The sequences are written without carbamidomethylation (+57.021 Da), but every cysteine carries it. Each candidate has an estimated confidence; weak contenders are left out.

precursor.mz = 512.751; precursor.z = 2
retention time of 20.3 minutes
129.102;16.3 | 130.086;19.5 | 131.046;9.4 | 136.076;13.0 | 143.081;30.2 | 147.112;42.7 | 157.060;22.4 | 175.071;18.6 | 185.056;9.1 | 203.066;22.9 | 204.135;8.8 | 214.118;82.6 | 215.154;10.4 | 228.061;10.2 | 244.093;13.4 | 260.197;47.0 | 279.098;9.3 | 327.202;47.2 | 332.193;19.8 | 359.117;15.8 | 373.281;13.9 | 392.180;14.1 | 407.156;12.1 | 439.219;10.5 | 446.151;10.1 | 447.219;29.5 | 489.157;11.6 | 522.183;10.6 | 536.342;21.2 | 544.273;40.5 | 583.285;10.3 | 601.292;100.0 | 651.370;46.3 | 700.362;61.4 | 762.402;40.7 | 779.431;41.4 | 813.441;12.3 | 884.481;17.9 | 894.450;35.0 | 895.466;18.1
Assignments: y1 = 147.112 | y2 = 260.197 | y3 = 373.281 | y4 = 536.342 | y5 = 651.370 | y6 = 779.431 | y7 = 894.450 | b1 = 131.046 | b4 = 489.157 | y1-H2O = 129.102 | y1-NH3 = 130.086 | y6-NH3 = 762.402 | y7-NH3²⁺ = 439.219 | b2-H2O = 228.061 | int DQD = 359.117 | int DYI = 392.180 | int QDY = 407.156 | int DQDY = 522.183 | immonium Y = 136.076
Top hit: [+43.0058]-SDQDYILK (99%)
Modifications: carbamylation on the N-terminus
Monoisotopic mass: 1023.4873 Da
Intensity explained: 42%
Bond coverage: 7 of 7
Protein's organism: Homo sapiens
Measured neutral mass: 1023.487 Da
Order not shown by the fragments: none

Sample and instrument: The origin of the sample is Homo sapiens. Sample details: run type: fraction series; strain: HEK293; material: cells; fraction: 02. Proteolysis was carried out with trypsin. Fragmentation was carried out by HCD.